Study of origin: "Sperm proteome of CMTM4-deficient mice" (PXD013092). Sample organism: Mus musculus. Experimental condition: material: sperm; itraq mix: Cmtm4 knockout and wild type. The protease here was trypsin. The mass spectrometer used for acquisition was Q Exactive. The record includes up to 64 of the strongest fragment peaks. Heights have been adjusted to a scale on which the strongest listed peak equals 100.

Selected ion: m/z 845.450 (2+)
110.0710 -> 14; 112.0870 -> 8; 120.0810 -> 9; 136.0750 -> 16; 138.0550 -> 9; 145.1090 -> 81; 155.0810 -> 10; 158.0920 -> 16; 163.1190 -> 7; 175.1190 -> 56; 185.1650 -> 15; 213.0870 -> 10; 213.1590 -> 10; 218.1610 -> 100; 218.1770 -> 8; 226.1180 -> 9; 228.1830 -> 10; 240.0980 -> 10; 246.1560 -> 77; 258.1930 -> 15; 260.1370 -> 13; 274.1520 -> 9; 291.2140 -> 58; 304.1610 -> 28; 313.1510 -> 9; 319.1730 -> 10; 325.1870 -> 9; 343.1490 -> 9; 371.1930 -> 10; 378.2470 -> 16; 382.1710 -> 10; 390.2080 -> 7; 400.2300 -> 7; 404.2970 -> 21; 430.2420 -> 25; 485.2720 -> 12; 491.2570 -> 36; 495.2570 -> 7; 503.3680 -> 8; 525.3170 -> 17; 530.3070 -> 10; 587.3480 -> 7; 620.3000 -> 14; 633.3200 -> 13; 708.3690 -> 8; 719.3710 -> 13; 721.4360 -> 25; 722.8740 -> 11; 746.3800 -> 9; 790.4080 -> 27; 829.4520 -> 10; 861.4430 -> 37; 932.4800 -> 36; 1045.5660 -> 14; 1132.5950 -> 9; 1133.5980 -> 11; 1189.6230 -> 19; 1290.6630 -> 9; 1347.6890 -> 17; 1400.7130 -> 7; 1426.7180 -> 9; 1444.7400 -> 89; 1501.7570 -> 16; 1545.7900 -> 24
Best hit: (itraq4)-TPGTGSLAAAVETASGR
Match probability: 99%
Molecular formula: C67[13C]3H120N21[15N]O26
Matched intensity: 60%
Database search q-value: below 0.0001
Neutral mass: 1688.885 Da
Residues whose order the peaks leave open: S15-G16
Peaks accounted for:
110.0710 -> 14 (n/a); 112.0870 -> 8 (immonium R-NH3); 120.0810 -> 9 (n/a); 136.0750 -> 16 (n/a); 138.0550 -> 9 (n/a); 145.1090 -> 81 (cleaved tag); 155.0810 -> 10 (int. PG); 158.0920 -> 16 (y1-NH3); 163.1190 -> 7 (n/a); 175.1190 -> 56 (y1); 185.1650 -> 15 (n/a); 213.0870 -> 10 (n/a); 213.1590 -> 10 (n/a); 218.1610 -> 100 (a1); 218.1770 -> 8 (n/a); 226.1180 -> 9 (n/a); 228.1830 -> 10 (n/a); 240.0980 -> 10 (n/a); 246.1560 -> 77 (b1); 258.1930 -> 15 (n/a); 260.1370 -> 13 (n/a); 274.1520 -> 9 (n/a); 291.2140 -> 58 (n/a); 304.1610 -> 28 (n/a); 313.1510 -> 9 (int. PGTG); 319.1730 -> 10 (y3); 325.1870 -> 9 (n/a); 343.1490 -> 9 (n/a); 371.1930 -> 10 (int. AAVE); 378.2470 -> 16 (n/a); 382.1710 -> 10 (n/a); 390.2080 -> 7 (y4); 400.2300 -> 7 (b3); 404.2970 -> 21 (n/a); 430.2420 -> 25 (n/a); 485.2720 -> 12 (n/a); 491.2570 -> 36 (y5); 495.2570 -> 7 (n/a); 503.3680 -> 8 (n/a); 525.3170 -> 17 (n/a); 530.3070 -> 10 (n/a); 587.3480 -> 7 (n/a); 620.3000 -> 14 (y6); 633.3200 -> 13 (n/a); 708.3690 -> 8 (n/a); 719.3710 -> 13 (y7); 721.4360 -> 25 (n/a); 722.8740 -> 11 (y16 2+); 746.3800 -> 9 (n/a); 790.4080 -> 27 (y8); 829.4520 -> 10 (b8); 861.4430 -> 37 (y9); 932.4800 -> 36 (y10); 1045.5660 -> 14 (y11); 1132.5950 -> 9 (y12); 1133.5980 -> 11 (y12 13C); 1189.6230 -> 19 (y13); 1290.6630 -> 9 (y14); 1347.6890 -> 17 (y15); 1400.7130 -> 7 (n/a); 1426.7180 -> 9 (y16-H2O); 1444.7400 -> 89 (y16); 1501.7570 -> 16 (n/a); 1545.7900 -> 24 (n/a)